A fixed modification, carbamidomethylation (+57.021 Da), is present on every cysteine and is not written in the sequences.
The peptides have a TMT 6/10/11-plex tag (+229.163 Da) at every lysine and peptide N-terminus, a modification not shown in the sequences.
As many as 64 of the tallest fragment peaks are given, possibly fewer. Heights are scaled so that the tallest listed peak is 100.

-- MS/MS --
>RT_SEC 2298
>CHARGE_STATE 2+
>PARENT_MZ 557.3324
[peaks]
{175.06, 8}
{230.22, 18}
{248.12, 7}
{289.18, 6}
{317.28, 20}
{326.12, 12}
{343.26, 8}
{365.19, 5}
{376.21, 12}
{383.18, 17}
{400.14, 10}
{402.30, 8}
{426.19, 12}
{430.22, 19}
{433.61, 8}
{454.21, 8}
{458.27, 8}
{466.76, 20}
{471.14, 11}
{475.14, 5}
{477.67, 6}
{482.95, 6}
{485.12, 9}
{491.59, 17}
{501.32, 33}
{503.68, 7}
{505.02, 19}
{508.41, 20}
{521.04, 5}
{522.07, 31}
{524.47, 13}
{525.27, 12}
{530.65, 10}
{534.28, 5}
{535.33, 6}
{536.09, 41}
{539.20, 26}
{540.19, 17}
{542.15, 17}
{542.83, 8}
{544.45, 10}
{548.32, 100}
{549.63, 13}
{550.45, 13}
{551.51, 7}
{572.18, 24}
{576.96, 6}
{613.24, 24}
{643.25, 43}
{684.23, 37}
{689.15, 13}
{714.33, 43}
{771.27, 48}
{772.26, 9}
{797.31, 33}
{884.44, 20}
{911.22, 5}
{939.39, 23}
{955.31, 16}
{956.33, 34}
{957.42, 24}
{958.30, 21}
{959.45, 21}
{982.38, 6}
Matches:
  SLAAAAGPAR (confidence 99%)
Calculated monoisotopic mass: 1112.6505 Da
Mass error: -0.2 ppm
Share of listed intensity explained: 45%
Protein: G-rich sequence factor 1 (Grsf1, Q8C5Q4)
Protein positions: 105-114
Residues the ladder does not order: P8-A9
Assigned peaks:
  175.06 y(1)
  289.18 a(1)
  343.26 y(3)
  400.14 y(4)
  402.30 a(2)
  430.22 b(2)
  454.21 y(5)-NH3
  471.14 y(5)
  501.32 b(3)
  542.15 y(6)
  548.32 precursor-H2O^2
  572.18 b(4)
  613.24 y(7)
  643.25 b(5)
  684.23 y(8)
  714.33 b(6)
  771.27 b(7)
  772.26 b(7) M+1
  797.31 y(9)
  939.39 b(9)

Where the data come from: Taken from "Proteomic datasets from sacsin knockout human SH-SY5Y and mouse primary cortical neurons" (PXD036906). Taxonomy: Mus musculus. Protease: trypsin. Peptide fragmentation: CID. Fragment m/z values are accurate only to about 0.5.